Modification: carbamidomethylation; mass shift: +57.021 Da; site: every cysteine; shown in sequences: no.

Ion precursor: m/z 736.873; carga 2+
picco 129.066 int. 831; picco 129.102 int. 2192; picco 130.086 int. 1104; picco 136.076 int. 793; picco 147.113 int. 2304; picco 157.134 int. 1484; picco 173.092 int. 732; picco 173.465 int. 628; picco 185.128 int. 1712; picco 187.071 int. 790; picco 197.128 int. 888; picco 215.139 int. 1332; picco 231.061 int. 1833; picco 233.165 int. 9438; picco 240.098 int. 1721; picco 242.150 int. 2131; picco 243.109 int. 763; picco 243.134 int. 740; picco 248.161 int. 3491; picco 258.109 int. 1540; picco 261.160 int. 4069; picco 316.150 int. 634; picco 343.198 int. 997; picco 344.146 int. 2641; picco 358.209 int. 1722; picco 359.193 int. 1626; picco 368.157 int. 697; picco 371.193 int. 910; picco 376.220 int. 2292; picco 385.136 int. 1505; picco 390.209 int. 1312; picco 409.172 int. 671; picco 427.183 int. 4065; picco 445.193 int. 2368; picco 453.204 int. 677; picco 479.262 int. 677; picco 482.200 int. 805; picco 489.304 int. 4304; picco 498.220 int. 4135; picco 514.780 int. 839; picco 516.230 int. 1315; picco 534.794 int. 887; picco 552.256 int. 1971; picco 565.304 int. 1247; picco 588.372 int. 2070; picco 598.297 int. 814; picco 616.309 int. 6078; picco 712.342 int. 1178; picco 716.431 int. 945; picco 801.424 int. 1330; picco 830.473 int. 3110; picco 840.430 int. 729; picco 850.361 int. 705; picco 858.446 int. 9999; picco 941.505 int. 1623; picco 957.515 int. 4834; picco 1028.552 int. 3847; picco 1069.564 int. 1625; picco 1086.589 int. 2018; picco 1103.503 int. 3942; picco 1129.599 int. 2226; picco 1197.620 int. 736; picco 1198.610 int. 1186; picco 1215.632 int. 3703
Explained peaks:
y1 147.113
y3 390.209
y5 616.309
y7 801.424
y8 858.446
y9 957.515
y9²⁺ 479.262
y10 1028.552
y10²⁺ 514.780
y11 1129.599
y11²⁺ 565.304
b2 231.061
b3 344.146
b4 445.193
b5 516.230
y1-H2O 129.102
y1-NH3 130.086
y5-H2O 598.297
y8-H2O 840.430
b4-H2O 427.183
b5-H2O 498.220
a3 316.150
int TA 173.092
int EG 187.071
int LT-H2O 197.128
int LT 215.139
Best match: DDLTAVGGKPEGWK
Match confidence: 0.99
Theoretical neutral mass: 1471.7307 Da | Bonds covered: 9 of 13 | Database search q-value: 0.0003 | Precursor neutral mass: 1471.731 Da | Residues the ladder does not order: G8-K9, P10-E11, G12-W13

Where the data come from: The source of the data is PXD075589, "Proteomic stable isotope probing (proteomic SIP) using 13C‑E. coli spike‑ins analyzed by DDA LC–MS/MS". Recorded for this sample: organism: mouse gut microbiome with Escherichia coli spike-in; material: feces peptides spiked with E. coli peptides; treatment: 13C-labeled E. coli peptide spike-in; dose: 2 atom% 13C. The protein sample was treated with trypsin for digestion. Data were collected with HCD fragmentation on Orbitrap Fusion.